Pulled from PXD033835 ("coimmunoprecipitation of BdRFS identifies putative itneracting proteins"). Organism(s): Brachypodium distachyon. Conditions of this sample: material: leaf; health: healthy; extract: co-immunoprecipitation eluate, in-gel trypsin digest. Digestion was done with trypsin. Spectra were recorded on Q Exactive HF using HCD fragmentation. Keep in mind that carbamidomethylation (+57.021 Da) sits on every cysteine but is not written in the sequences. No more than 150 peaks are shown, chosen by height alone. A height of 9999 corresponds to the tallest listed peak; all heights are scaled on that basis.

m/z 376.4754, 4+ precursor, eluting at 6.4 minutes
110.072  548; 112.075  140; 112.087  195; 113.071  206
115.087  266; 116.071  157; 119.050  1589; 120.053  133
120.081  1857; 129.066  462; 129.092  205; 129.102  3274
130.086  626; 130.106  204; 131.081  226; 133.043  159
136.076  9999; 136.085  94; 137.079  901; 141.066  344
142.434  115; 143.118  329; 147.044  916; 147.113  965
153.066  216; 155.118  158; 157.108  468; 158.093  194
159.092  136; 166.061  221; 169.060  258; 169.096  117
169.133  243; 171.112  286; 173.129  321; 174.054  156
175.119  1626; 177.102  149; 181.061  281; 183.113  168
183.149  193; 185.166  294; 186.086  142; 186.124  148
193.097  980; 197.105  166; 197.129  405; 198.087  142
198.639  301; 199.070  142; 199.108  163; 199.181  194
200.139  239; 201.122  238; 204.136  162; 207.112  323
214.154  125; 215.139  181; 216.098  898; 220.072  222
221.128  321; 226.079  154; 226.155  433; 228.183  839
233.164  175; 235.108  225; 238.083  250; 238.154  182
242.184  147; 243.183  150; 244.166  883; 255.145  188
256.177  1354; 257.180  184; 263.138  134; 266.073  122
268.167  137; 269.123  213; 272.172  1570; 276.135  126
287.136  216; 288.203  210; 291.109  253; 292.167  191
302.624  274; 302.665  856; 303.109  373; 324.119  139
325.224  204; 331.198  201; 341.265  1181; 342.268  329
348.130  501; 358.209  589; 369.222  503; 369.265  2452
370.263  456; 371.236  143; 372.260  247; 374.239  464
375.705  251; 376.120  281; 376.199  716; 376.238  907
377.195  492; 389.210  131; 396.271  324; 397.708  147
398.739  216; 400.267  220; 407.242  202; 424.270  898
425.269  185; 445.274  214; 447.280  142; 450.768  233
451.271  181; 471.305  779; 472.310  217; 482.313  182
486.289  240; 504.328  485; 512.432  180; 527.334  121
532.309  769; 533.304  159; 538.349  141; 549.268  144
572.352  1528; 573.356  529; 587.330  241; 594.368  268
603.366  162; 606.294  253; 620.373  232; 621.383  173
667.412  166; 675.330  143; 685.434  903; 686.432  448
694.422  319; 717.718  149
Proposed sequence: RVIYASQLTAKPR, secure, 99%
PTMs: none
Molecular formula: C67H115N21O18
Theoretical neutral mass: 1501.8729 Da
Error: -0.3 ppm
Backbone bonds with an ion: 10 of 12
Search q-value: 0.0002
Observed mass: 1501.872 Da
Peaks accounted for:
R-NH3 immonium 112.087
b2-NH3++ 120.081
Y immonium 136.076
Y immonium iso1 137.079
y1-H2O+ 157.108
y1-NH3+ 158.093
y1+ 175.119
int LT-H2O 197.129
int SQ-H2O 198.087
int AK 200.139
int YA-CO 207.112
int LT 215.139
int SQ 216.098
int KP 226.155
a2+ 228.183
int YA 235.108
y2-NH3+ 255.145
b2+ 256.177
b2+ iso1 257.180
int ASQ-H2O 269.123
y2+ 272.172
int ASQ 287.136
a3+ 341.265
a3+ iso1 342.268
b3+ 369.265
y7-NH3++ 398.739
y3+ 400.267
y8++ 450.768
y8++ iso1 451.271
y4+ 471.305
y4+ iso1 472.310
y9++ 486.289
y5+ 572.352
y5+ iso1 573.356
b5+ 603.366
y6+ 685.434
y6+ iso1 686.432